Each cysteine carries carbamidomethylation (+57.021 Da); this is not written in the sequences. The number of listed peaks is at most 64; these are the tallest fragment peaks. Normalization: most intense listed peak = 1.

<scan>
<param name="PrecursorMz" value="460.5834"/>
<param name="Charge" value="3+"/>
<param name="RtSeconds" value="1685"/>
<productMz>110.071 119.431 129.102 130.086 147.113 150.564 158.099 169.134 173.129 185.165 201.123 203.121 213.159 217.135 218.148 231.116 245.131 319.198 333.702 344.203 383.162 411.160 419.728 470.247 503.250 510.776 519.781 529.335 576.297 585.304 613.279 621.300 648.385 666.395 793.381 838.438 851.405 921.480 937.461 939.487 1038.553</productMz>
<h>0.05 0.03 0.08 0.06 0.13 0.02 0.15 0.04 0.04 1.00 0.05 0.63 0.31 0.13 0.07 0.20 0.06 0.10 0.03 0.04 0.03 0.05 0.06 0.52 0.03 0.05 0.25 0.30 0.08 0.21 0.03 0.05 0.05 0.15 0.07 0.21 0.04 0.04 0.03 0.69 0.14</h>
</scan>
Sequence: unassigned
Neutral mass: 1378.728 Da

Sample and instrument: The study's record names Homo sapiens and Mus musculus. Enzymatic digestion was performed using trypsin. The spectra were recorded with HCD fragmentation.